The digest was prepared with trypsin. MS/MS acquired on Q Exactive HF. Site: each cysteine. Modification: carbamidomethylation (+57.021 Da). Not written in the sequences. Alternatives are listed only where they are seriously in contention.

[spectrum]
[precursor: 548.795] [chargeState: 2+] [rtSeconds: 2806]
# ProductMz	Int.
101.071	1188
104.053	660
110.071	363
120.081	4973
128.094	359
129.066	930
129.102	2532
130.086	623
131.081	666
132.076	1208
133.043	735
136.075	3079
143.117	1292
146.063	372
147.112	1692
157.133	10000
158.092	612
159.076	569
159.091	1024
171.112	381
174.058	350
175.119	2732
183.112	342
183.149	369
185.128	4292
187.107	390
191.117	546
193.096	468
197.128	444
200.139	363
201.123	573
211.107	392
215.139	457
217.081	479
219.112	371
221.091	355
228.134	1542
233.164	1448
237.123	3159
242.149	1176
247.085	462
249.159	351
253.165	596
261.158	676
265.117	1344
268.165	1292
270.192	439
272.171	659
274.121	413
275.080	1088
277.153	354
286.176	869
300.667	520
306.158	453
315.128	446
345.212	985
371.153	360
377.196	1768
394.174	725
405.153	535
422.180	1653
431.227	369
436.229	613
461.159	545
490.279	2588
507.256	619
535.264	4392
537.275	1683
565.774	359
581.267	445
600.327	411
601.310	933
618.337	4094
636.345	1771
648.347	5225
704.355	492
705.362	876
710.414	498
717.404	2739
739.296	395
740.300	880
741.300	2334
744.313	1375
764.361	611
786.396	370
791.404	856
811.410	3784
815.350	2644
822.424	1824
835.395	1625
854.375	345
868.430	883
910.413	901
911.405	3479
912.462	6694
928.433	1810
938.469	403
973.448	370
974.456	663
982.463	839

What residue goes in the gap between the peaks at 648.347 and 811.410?
The peaks are 163.063 apart, matching tyrosine (Y) with residue mass 163.063.

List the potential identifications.
1. AITYLLCSR (0.99)

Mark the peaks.
157.133 a2; 912.462 y7; 648.347 y5; 535.264 y4; 185.128 b2; 811.410 y6; 136.075 Imm-Y; 175.119 y1; 422.180 y3; 268.165 b3-H2O; 286.176 b3; 133.043 Imm-C(cam); 158.092 y1-NH3; 405.153 y3-NH3; 431.227 b4-H2O

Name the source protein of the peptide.
Annexin (LOC116292804, A0A6P8HTJ7, Actinia tenebrosa), residues 202 to 210.

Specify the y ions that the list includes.
y1, y3, y4, y5, y6 and y7.

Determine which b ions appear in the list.
b2 and b3.

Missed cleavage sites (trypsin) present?
It has none.